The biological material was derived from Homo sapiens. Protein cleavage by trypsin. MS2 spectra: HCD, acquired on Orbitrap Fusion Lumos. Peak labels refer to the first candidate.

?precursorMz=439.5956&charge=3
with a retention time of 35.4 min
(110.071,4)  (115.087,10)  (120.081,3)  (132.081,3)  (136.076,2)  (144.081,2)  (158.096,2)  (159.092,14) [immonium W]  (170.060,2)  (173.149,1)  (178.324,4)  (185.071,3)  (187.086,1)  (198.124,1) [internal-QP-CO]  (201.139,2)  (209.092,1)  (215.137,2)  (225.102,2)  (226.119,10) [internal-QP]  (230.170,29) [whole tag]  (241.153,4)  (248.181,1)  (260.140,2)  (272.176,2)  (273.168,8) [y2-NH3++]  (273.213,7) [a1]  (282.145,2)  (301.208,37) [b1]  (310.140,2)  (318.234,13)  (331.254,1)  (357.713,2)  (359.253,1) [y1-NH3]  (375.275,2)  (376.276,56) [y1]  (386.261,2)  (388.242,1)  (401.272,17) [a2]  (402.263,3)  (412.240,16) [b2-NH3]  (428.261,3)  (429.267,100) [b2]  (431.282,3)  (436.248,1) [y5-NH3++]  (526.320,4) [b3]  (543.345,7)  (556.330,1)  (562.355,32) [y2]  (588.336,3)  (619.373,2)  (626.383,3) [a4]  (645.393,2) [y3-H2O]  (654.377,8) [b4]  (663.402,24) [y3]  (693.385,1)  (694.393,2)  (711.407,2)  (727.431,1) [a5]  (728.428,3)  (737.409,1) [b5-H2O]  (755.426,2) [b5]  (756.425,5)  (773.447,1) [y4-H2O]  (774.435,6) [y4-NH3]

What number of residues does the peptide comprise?
It contains 7 residues.

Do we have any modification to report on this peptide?
Yes, modified as follows: a TMT 6/10/11-plex tag on the N-terminus and a TMT 6/10/11-plex tag on K7.

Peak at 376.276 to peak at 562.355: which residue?
The gap comes to 186.079. The residue that fits is tryptophan (W), residue mass 186.079.

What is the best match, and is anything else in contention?
[TMT6plex]-AQPQTWK[TMT6plex]
Confidence in the match: confident, 99%
Competing matches: none in contention

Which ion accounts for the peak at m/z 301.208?
The identity of the m/z 301.208 peak is b1: the first residue (A), charge 1+.

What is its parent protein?
Tripartite motif-containing protein 29 (TRIM29, Q14134), residues 555 to 561.